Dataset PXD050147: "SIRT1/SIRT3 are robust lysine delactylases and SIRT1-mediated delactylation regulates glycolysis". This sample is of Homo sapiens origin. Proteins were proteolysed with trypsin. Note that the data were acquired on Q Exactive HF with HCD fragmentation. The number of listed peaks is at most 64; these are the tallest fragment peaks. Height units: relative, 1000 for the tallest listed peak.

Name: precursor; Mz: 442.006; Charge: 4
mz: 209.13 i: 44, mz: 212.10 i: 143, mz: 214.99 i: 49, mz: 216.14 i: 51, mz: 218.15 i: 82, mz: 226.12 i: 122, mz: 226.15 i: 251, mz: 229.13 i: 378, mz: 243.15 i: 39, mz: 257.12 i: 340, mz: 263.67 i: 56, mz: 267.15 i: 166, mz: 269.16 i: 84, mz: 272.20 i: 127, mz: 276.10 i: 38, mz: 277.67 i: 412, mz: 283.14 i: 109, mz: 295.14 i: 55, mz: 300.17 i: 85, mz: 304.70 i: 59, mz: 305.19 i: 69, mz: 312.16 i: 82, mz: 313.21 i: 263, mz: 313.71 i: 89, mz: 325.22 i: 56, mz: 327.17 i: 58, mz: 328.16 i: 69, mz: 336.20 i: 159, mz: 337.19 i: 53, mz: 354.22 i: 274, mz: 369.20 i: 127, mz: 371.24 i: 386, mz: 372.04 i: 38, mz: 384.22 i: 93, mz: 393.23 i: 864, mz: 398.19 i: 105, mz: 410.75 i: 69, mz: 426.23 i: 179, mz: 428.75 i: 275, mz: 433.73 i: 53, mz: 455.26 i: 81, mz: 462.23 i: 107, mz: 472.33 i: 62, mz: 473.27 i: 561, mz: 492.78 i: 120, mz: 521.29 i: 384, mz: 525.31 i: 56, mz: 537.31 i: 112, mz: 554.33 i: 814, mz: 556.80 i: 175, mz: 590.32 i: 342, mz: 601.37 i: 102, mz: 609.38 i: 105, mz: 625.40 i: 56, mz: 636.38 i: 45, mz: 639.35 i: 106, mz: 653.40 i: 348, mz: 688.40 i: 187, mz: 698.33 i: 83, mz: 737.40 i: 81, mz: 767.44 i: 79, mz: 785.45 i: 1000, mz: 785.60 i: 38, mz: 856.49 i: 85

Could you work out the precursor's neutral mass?
1763.995 Da, the result of (m/z minus 1.00728) times 4.

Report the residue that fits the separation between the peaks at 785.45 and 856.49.
The spacing of 71.04 matches alanine (A), whose residue mass is 71.04.

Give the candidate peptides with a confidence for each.
KPQK[Lactyl]VAGGAAPSKPASAK (confidence 0.90)

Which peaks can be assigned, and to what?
{"b2-NH3": 209.13, "int SK": 216.14, "y2": 218.15, "int PQ": 226.12, "b2": 226.15, "int AGGA": 257.12, "b4-NH3++": 269.16, "b4++": 277.67, "int AAPS": 327.17, "b3-H2O": 336.20, "b3-NH3": 337.19, "b3": 354.22, "y8-H2O++": 384.22, "y8++": 393.23, "y9++": 428.75, "b9++": 455.26, "y5": 473.27, "y11++": 492.78, "y12++": 521.29, "int PQK[Lactyl]V": 525.31, "b4-NH3": 537.31, "b4": 554.33, "y13++": 556.80, "y6": 601.37, "b5-NH3": 636.38, "b5": 653.40, "y7": 688.40, "y8-H2O": 767.44, "y8": 785.45, "y9": 856.49}

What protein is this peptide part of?
Nucleolar and coiled-body phosphoprotein 1 (NOLC1, Q14978), residues 493 to 510.

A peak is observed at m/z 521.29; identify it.
m/z 521.29 is identified as y12++, representing the last 12 residues (GGAAPSKPASAK), charge 2+.

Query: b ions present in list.
b2, b3, b4, b5 and b9.

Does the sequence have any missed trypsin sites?
No missed cleavages.